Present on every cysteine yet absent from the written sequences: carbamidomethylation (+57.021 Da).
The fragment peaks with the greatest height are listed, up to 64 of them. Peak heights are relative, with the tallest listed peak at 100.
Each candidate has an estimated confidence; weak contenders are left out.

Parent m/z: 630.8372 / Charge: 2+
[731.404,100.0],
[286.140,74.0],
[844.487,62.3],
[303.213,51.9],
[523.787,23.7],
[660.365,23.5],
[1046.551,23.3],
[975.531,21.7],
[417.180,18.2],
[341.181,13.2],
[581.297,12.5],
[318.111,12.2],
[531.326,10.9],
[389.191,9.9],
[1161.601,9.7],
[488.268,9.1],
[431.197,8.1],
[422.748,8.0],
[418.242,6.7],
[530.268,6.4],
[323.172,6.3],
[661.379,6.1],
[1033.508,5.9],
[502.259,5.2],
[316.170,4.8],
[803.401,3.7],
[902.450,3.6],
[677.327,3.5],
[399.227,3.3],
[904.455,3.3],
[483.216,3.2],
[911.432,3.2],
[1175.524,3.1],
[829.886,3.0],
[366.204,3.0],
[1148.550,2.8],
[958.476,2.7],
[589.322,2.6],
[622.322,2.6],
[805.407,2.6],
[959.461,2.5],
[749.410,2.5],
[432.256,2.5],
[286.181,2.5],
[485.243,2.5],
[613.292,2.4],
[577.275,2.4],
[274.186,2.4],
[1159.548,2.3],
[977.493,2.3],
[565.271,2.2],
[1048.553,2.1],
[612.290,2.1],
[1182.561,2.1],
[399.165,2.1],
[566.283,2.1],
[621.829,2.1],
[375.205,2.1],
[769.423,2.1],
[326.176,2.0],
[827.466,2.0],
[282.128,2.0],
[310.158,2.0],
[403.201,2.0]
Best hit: VDAMIAEIDKR - 99%
Modifications: none
Calculated monoisotopic mass: 1259.6544 Da
Intensity explained: 79%
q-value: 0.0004
Precursor neutral mass: 1259.660 Da
Specificity: one end was not made by the enzyme
Order not fixed by the main ion series: K10-R11
Fragment annotation:
| m/z | ion |
|---|---|
| 731.404 | y6 |
| 286.140 | b3 |
| 844.487 | y7 |
| 303.213 | y2 |
| 523.787 | y9++ |
| 660.365 | y5 |
| 1046.551 | y9 |
| 975.531 | y8 |
| 417.180 | b4 |
| 581.297 | y10++ |
| 318.111 | int(DAM) |
| 531.326 | y4 |
| 1161.601 | y10 |
| 488.268 | y8++ |
| 431.197 | int(DAMI) |
| 422.748 | y7++ |
| 418.242 | y3 |
| 530.268 | b5 |
| 316.170 | int(AMI) |
| 366.204 | y6++ |
| 622.322 | precursor-NH3++ |
| 399.165 | b4-H2O |
| 621.829 | precursor-H2O++ |
| 827.466 | y7-NH3 |

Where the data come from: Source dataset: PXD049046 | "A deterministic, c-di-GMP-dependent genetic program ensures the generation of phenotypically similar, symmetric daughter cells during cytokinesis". Taxon: Myxococcus xanthus. The study asks how the diguanylate cyclase DmxA is recruited to the cell division site in Myxococcus xanthus and how its cytokinesis-timed c-di-GMP burst yields phenotypically similar daughter cells. Proximity labelling with miniTurbo-tagged baits (DmxA, FtsK) versus an sfGFP-miniTurbo control was used in cephalexin-treated cells to find divisome partners. Sample details: material: cells; treatment: biotin 100 µM and cephalexin 35 µg/ml; time: 4 h; medium: 1% CTT liquid medium; extract: streptavidin enrichment of biotinylated proteins, on-bead tryptic digest. Digestion: trypsin. The spectra come from Orbitrap Exploris 480, and fragmentation was by HCD.